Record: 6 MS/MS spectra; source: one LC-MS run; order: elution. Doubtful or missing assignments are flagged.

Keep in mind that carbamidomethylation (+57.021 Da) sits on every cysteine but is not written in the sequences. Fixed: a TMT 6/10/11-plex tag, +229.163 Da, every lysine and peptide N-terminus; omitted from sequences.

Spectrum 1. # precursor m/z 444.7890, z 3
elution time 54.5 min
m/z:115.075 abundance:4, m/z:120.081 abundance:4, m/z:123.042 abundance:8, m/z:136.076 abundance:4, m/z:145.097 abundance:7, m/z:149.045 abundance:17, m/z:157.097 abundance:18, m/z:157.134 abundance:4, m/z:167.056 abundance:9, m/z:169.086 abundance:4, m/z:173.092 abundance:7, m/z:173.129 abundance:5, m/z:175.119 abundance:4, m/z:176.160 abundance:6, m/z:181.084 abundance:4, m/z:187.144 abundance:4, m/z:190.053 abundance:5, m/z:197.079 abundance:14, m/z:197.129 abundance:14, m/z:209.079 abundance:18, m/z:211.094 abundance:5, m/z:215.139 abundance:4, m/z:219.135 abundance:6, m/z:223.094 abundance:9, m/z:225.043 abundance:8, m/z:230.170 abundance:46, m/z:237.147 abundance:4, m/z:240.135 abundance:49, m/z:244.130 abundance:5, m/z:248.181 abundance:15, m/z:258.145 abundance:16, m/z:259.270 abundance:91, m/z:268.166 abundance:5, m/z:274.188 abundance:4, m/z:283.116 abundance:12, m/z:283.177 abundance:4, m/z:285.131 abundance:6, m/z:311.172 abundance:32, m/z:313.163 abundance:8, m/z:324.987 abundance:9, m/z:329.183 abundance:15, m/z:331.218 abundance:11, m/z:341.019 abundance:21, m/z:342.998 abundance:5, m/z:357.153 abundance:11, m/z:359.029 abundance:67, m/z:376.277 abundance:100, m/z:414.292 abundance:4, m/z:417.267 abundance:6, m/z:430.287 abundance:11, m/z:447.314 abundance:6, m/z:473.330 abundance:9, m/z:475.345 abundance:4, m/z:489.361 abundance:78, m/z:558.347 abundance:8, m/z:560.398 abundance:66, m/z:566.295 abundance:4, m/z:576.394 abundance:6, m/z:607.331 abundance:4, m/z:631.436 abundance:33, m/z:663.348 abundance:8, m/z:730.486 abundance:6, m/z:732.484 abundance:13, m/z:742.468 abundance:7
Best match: not identified

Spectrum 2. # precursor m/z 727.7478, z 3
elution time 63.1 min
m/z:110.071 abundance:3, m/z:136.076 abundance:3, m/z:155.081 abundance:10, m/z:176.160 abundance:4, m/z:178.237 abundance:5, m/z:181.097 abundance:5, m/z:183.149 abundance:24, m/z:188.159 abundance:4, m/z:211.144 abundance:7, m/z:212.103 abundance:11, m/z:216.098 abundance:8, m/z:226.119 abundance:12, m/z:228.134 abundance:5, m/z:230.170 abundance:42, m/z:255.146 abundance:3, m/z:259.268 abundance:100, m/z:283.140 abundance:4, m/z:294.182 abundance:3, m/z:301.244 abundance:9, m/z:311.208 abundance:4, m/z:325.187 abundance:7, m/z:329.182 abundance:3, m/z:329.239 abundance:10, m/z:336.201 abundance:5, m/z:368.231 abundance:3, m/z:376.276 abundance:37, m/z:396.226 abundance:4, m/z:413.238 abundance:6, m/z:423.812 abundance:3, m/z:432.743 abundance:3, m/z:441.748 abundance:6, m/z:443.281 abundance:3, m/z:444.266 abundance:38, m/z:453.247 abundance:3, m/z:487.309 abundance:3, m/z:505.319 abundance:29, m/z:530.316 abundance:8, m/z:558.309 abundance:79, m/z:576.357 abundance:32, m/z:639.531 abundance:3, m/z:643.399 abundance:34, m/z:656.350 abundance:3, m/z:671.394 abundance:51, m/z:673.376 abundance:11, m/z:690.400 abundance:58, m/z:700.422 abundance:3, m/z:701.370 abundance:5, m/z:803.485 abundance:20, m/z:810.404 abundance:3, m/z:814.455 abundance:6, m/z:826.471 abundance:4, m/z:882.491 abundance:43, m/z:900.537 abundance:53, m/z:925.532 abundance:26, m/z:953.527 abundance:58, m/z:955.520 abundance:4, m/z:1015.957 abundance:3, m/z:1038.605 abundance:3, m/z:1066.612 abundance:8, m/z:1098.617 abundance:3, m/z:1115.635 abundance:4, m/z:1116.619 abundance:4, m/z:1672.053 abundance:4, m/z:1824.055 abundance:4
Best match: VNNIGPGAINTPINAEK isolated at M+1
Certainty: fairly high
Residues the ladder does not order: N3-I9, N10-T11
Explained peaks: {"212.103": "internal GPG", "226.119": "internal PGA", "230.170": "cleaved tag", "283.140": "internal GPGA", "301.244": "a1", "325.187": "internal PIN", "329.182": "internal INT", "329.239": "b1", "376.276": "y1", "396.226": "internal PINA", "443.281": "b2", "453.247": "internal PGAIN", "487.309": "y2-H2O", "505.319": "y2", "576.357": "y3", "673.376": "y4-NH3", "690.400": "y4", "803.485": "y5", "900.537": "y6", "1115.635": "y8"}

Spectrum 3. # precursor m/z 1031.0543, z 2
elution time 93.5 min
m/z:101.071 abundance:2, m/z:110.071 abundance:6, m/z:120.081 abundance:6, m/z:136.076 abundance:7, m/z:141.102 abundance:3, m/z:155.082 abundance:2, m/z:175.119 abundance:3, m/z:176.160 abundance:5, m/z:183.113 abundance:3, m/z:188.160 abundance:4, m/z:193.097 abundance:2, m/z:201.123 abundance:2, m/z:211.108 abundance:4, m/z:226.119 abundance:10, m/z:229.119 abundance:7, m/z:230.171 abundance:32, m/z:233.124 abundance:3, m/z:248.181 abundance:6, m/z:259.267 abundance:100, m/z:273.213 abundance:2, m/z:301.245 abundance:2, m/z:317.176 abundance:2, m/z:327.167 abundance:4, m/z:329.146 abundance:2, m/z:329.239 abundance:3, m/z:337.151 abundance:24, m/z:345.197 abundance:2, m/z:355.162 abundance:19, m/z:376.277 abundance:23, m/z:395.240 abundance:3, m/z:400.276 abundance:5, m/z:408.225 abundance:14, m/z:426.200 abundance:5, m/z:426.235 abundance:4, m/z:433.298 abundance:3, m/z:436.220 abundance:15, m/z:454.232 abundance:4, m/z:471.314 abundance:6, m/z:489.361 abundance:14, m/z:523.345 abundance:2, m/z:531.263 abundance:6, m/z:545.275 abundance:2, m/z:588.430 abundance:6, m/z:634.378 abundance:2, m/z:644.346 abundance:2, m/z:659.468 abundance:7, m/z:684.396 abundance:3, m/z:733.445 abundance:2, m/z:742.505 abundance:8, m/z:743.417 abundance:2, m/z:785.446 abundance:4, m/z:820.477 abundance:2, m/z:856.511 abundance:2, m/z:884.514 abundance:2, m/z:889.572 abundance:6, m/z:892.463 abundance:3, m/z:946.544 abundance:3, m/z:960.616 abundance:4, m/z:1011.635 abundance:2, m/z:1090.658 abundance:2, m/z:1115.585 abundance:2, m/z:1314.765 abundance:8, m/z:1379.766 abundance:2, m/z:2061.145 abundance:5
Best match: DADLVISGDVLFQGGIGR
Certainty: medium
Explained peaks: {"101.071": "imm(Q)", "120.081": "imm(F)", "175.119": "y1", "230.171": "cleaved tag", "345.197": "b1", "531.263": "b3", "644.346": "b4", "743.417": "b5", "856.511": "b6", "946.544": "y9", "1115.585": "b9"}

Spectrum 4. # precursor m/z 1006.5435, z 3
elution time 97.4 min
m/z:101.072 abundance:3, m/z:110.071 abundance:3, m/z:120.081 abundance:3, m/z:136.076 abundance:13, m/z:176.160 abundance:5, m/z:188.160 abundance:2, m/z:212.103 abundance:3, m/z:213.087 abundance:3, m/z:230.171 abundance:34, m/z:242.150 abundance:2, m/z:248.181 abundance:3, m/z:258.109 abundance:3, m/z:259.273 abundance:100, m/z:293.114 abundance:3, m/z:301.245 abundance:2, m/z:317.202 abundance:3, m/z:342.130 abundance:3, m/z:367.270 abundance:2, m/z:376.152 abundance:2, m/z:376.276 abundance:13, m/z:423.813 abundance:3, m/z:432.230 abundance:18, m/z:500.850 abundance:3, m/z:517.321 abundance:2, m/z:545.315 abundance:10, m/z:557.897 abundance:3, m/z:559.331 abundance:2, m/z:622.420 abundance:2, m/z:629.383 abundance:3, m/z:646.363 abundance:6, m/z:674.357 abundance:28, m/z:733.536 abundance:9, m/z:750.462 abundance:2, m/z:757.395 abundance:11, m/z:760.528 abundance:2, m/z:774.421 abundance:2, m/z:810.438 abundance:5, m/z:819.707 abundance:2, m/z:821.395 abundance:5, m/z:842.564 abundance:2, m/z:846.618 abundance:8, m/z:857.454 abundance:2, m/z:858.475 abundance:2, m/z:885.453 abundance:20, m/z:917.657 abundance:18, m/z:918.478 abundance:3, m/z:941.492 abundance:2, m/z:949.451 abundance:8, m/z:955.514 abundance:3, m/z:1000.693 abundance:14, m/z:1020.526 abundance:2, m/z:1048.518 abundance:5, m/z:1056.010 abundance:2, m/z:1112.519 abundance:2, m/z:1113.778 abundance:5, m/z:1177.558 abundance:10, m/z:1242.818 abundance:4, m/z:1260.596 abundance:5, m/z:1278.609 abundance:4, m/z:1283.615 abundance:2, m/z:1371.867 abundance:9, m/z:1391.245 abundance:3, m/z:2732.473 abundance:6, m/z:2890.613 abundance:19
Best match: not identified
A peptide near this m/z would explain some peaks: SDLEM[Oxidation]QYETLQEELM[Oxidation]ALKK (3+), giving y1 376.276, b2 432.230, b3 545.315, b4 674.357, y2 733.536, b5 821.395, y3 846.618, y4 917.657, b6 949.451, b7 1112.519

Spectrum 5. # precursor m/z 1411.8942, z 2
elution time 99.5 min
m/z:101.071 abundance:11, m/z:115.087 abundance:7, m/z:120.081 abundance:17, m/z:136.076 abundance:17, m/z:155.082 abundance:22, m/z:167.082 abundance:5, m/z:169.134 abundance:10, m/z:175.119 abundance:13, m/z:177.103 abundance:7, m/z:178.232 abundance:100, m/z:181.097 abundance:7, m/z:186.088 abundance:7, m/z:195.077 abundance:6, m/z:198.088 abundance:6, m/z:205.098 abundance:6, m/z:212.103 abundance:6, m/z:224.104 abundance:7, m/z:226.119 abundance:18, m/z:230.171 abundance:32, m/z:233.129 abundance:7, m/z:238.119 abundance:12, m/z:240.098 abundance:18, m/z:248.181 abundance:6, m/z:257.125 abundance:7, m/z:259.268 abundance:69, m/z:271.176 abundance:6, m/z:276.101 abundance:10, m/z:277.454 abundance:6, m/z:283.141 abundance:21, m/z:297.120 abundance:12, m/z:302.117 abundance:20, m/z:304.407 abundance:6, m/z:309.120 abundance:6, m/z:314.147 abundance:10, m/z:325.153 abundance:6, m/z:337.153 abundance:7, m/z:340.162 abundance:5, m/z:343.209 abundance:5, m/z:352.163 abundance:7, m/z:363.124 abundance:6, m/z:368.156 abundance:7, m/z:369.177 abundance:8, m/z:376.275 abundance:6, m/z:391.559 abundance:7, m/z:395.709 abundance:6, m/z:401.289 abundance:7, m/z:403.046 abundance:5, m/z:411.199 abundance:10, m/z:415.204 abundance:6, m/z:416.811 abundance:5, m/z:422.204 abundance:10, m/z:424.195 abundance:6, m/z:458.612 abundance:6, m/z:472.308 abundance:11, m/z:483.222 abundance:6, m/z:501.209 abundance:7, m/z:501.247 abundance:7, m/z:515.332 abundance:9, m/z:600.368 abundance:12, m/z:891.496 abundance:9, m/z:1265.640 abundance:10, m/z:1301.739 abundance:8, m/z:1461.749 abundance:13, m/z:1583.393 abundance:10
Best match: not identified

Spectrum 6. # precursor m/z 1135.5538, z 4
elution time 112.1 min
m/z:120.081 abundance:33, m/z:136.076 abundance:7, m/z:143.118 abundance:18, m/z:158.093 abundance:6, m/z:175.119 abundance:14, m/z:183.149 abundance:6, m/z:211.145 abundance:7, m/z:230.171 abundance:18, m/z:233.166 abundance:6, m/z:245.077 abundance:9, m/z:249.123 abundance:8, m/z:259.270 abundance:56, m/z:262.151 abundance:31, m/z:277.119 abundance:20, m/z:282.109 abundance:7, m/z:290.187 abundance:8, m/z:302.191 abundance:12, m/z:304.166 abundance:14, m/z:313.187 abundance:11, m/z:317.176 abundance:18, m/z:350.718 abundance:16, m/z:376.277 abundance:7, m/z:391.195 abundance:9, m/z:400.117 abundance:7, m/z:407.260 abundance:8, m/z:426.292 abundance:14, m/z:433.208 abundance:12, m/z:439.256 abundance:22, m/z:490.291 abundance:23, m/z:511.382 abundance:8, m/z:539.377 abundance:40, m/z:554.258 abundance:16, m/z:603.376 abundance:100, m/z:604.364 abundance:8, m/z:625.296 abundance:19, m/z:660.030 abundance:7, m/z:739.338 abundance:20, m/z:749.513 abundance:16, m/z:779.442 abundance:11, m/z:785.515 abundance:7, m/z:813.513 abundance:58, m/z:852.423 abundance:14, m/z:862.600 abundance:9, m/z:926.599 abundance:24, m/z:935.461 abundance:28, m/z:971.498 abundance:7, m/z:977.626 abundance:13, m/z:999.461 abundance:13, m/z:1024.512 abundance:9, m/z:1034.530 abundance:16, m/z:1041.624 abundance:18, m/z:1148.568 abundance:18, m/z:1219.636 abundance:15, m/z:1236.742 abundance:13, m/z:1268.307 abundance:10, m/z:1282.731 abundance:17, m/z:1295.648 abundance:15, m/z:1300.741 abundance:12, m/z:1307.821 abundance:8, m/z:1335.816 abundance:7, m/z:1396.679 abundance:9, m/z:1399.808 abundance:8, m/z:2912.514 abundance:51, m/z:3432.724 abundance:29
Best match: no peptide assigned

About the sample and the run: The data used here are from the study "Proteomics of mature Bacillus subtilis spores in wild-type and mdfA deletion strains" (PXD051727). The specimen is from Bacillus subtilis PY79. Conditions of this sample: strain: PY79; material: mature spores; extract: high pH reversed-phase peptide fraction; fraction: 4. Digest: trypsin. The instrument used was Orbitrap Fusion.